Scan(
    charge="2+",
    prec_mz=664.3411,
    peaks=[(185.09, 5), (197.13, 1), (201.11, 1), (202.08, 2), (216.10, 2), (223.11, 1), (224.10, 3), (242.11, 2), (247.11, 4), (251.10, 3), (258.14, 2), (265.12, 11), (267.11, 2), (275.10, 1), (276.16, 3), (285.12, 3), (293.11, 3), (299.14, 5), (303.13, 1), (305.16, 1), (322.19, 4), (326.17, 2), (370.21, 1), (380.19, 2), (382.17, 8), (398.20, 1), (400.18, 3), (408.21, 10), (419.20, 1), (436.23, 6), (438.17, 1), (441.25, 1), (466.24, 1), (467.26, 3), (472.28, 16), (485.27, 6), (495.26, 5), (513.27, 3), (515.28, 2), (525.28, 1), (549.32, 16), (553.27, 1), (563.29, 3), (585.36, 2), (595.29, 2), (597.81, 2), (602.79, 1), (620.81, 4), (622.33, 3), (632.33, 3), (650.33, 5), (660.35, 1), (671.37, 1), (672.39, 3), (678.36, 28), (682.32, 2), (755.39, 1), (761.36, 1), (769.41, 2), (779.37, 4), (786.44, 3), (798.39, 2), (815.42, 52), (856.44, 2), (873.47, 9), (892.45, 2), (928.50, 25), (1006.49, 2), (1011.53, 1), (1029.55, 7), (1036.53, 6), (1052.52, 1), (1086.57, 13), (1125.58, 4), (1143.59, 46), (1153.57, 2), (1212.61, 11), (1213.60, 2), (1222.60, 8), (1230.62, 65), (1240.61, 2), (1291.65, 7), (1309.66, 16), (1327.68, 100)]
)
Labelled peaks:
322.19  y_2
436.23  y_3
549.32  y_4
678.36  y_5
815.42  y_6
408.21  y_6²⁺
928.50  y_7
1029.55  y_8
515.28  y_8²⁺
1086.57  y_9
1143.59  y_10
1230.62  y_11
185.09  b_2
242.11  b_3
299.14  b_4
400.18  b_5
513.27  b_6
650.33  b_7
779.37  b_8
892.45  b_9
1006.49  b_10
1153.57  b_11
305.16  y_2-NH3
419.20  y_3-NH3
660.35  y_5-H2O
798.39  y_6-NH3
1011.53  y_8-H2O
1125.58  y_10-H2O
563.29  y_10-H2O²⁺
1212.61  y_11-H2O
1213.60  y_11-NH3
224.10  b_3-H2O
382.17  b_5-H2O
495.26  b_6-H2O
761.36  b_8-H2O
485.27  a_6
622.33  a_7
1327.68  p
202.08  internal SGG
216.10  internal GGT
267.11  internal HE
303.13  internal SGGT
380.19  internal LHE
Best candidate: PSGGTLHELNFR
ID confidence: confident
Alternative assignments: none
Elemental formula: C58H90N18O18
Calculated mass: 1326.6680 Da
Intensity explained: 77%
Cleavages seen: 11 of 11
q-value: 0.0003
Protein: Acetyl-CoA carboxylase (ACC1, Q00955)
Residues: 470-481
Measured neutral mass: 1326.668 Da
Order taken from the database: none

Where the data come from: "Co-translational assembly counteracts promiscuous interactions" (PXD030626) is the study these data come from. In terms of species, the sample is from Saccharomyces cerevisiae. Strep-Tactin affinity pull-down eluates reduced (TCEP), alkylated (IAA), S-trap tryptic digestion, OASIS desalting; nano-LC C18 (50 cm) 90 min gradient, data-dependent HCD on Orbitrap Fusion Lumos. Conditions of this sample: material: affinity pull-down eluate. Proteolysis was carried out with trypsin. The measurements were made on Orbitrap Fusion Lumos. Where isotope peaks gave a fragment's charge, it was converted to its singly charged m/z.